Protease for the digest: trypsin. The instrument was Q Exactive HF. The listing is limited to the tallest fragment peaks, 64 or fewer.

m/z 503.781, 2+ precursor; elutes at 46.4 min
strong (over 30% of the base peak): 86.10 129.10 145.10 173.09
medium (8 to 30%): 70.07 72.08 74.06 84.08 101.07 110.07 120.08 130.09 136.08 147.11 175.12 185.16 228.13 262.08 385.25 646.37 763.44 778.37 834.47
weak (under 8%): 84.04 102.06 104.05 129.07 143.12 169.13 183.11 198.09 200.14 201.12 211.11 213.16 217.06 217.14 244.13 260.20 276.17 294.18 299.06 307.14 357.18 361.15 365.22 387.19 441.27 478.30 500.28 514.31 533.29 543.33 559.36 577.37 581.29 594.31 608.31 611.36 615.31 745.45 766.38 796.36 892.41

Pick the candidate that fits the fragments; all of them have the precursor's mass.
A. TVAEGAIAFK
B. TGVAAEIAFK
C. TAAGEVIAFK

TAAGEVIAFK (C). Matched b and y ions per candidate: 5 for A, 4 for B and 9 for C.

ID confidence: 0.99
Peak labels: 147.11: y1+, 294.18: y2+, 365.22: y3+, 478.30: y4+, 577.37: y5+, 763.44: y7+, 834.47: y8+, 173.09: b2+, 244.13: b3+, 129.10: y1-H2O+, 130.09: y1-NH3+, 74.06: a1+, 145.10: a2+, 101.07: AG-CO internal, 129.07: AG internal, 185.16: VI-CO internal, 213.16: VI internal, 357.18: AGEV internal, 72.08: V immonium, 84.04: E-H2O immonium, 84.08: K-NH3 immonium, 86.10: L/I immonium, 102.06: E immonium, 120.08: F immonium
Probable co-eluting peptide: INYDDPLR [z=2] - 175.12: y1+, 228.13: b2+, 385.25: y3+, 500.28: y4+, 615.31: y5+, 778.37: y6+, 892.41: y7+